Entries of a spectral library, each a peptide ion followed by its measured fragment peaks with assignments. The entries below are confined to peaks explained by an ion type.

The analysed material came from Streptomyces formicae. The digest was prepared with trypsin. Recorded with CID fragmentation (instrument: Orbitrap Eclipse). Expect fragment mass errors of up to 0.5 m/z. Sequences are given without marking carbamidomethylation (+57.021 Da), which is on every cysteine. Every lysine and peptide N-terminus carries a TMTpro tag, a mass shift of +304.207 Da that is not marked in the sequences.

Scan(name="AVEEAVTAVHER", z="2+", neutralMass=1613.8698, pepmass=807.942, MZ=[1239.60, 1140.52, 1440.67, 1011.50, 903.39, 604.36, 882.56, 376.23, 733.43, 1174.65, 475.20, 798.93, 712.25, 611.38, 1057.54, 441.09, 1004.50, 720.87, 1141.50, 1441.70, 793.51, 540.29, 1075.61, 1012.36, 447.30, 705.42, 904.43, 424.09, 734.35, 348.25, 883.49, 1175.58, 993.45, 1123.45, 1005.66, 406.28], rel=[100, 80, 70, 64, 58, 55, 54, 52, 45, 41, 39, 31, 29, 23, 21, 20, 15, 14, 12, 12, 11, 11, 11, 8, 8, 7, 6, 5, 5, 4, 4, 4, 4, 4, 4, 3], ion=["y11", "y10", "b11", "y9", "b6", "b3", "y8", "b1", "b4", "b9", "b2", "prec-18^2+", "y6", "y5", "b8-18", "y3", "b7", "b11^2+", "y10 13C", "b11 13C", "y7-18", "y4", "b8", "y9 13C", "a2", "a4", "b6 13C", "y3-17", "b4 13C", "a1", "y8 13C", "b9 13C", "y9-18", "y10-17", "b7 13C", "y7^2+"])
Match confidence: firm, 99%